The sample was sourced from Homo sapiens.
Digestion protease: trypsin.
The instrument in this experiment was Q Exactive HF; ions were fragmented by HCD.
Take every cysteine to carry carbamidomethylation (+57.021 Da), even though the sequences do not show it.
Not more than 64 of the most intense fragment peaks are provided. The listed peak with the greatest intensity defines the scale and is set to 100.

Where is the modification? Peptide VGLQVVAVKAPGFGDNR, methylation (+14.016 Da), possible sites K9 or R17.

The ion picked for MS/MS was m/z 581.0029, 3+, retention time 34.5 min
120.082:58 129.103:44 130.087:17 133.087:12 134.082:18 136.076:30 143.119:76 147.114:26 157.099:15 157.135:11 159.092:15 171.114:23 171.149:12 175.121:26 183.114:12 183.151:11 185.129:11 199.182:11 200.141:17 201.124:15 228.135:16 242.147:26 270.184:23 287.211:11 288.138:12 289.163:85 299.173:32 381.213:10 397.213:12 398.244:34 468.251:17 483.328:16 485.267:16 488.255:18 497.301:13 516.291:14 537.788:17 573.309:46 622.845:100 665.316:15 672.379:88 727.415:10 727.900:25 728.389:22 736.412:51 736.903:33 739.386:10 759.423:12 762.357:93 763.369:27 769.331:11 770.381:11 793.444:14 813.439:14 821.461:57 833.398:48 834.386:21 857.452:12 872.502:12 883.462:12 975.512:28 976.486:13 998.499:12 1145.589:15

The assignment to K9 agrees with y2 at 289.163, y7 at 762.357 and y8 at 833.398, while the assignment to R17 does not. The peptide is VGLQVVAVK[+14.0157]APGFGDNR; the site is K9.

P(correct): 90%
Explained peaks:
  175.121 y1
  289.163 y2
  665.316 y6
  762.357 y7
  833.398 y8
  975.512 y9
  488.255 y9++
  537.788 y10++
  1145.589 y11
  573.309 y11++
  622.845 y12++
  672.379 y13++
  736.412 y14++
  821.461 y16++
  157.099 b2
  270.184 b3
  398.244 b4
  497.301 b5
  727.415 y14-H2O++
  727.900 y14-NH3++
  381.213 b4-NH3
  129.103 a2
  143.119 internal GL-CO
  171.114 internal GL
  200.141 internal QV-CO
  228.135 internal QV
  299.173 internal GLQ
  120.082 immonium F